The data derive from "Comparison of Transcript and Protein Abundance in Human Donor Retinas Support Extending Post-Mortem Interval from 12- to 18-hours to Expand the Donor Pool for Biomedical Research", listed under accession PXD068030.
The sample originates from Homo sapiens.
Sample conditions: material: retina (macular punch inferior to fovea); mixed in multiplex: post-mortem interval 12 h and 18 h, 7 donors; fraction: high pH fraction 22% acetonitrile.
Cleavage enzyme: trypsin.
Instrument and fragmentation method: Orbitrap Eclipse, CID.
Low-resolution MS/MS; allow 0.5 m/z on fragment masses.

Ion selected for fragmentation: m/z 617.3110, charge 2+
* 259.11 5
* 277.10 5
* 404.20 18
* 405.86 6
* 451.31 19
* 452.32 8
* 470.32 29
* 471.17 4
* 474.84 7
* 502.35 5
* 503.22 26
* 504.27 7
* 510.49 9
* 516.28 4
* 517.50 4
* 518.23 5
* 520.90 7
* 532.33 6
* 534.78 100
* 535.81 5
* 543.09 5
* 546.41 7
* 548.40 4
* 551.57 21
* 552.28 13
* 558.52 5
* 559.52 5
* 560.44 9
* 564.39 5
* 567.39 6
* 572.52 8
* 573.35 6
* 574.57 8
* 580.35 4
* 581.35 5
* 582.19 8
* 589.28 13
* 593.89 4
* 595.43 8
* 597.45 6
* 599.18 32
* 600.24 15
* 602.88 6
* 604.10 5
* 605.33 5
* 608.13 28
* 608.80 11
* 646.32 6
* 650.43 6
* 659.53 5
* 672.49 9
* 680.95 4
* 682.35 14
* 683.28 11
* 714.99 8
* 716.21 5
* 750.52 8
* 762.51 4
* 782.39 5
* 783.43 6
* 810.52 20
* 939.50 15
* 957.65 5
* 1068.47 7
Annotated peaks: {"277.10": "y2-H2O", "452.32": "b1", "551.57": "b2", "552.28": "y4", "682.35": "b3", "683.28": "y5", "782.39": "y6", "810.52": "b4", "939.50": "b5", "1068.47": "b6"}
Match: (tmtpro)-FVMQEEF (prob. 0.99)
Theoretical neutral mass: 1232.6072 Da; Intensity explained: 18%; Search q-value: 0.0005; Protein: Protein disulfide-isomerase A3 (PDIA3, P30101); Taxon: Homo sapiens; Neutral mass: 1232.607 Da; Stretches of unproven order: none